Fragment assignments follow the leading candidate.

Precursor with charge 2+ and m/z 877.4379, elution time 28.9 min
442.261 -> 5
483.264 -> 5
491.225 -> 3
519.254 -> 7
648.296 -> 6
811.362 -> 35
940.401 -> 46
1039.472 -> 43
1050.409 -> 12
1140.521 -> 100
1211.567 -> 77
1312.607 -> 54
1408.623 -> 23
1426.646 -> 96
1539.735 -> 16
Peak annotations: y4+ = 519.25, y5+ +E = 648.30, y6+ +Y = 811.36, y7+ +E = 940.40, y8+ +V = 1039.47, y9+ +T = 1140.52, y10+ +A = 1211.57, y11+ +T = 1312.61, y12+ +N = 1426.65, y13+ +I = 1539.74
Peptide candidates:
1) ITINTATVEYETENR (99%)
Formula: C74H120N20O29
Monoisotopic mass: 1752.8530 Da
Precursor error: +4.7 ppm
Precursor neutral mass: 1752.861 Da
Stretches of unproven order: I1-T2, T12-R15

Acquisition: This one is from Arabidopsis thaliana. Recorded for this sample: material: rosette leaf, StrepTactin affinity eluate. Digest: trypsin. Source instrument: Q Exactive.